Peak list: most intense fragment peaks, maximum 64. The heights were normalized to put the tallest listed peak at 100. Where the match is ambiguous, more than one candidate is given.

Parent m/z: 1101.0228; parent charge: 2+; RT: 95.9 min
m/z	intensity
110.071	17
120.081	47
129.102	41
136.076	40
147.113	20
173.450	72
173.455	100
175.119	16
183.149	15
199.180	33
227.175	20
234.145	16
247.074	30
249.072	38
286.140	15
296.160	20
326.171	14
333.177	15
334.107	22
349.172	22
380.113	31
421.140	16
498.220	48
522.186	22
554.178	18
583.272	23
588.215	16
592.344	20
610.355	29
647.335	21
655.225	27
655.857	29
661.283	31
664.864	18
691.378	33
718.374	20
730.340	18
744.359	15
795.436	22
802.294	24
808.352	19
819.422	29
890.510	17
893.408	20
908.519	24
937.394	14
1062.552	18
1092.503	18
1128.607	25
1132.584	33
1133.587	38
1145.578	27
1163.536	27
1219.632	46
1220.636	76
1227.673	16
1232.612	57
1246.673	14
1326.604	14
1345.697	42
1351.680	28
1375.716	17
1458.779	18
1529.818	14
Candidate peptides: {"ATGPLGLGQLGYVTAFTSSMDD": "highly likely"}
Calculated monoisotopic mass: 2200.0358 Da; Precursor mass error: -2.2 ppm; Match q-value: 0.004; Source protein: Porin (SMUL_3013, A0AA86DZD5); Location: 269-290; Residues the ladder does not order: A1-L7, G8-Q9, G11-Y12, T14-A15
What each peak is:
m/z 120.081: F immonium
m/z 136.076: Y immonium
m/z 249.072: y2
m/z 334.107: int. SMD
m/z 380.113: y3
m/z 421.140: int. SSMD
m/z 554.178: y5
m/z 592.344: b7-H2O
m/z 610.355: b7
m/z 655.225: y6
m/z 795.436: b9
m/z 802.294: y7
m/z 890.510: b10-H2O
m/z 908.519: b10
m/z 1092.503: prec-NH3^2
m/z 1128.607: b12
m/z 1227.673: b13

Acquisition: The study covers Sulfurospirillum multivorans and Sulfurospirillum cavolei NBRC 109482. Sample details: material: cells; extract: crude extract, short SDS gel cleanup. Protease: trypsin. Acquisition details: instrument Orbitrap Fusion, fragmentation HCD.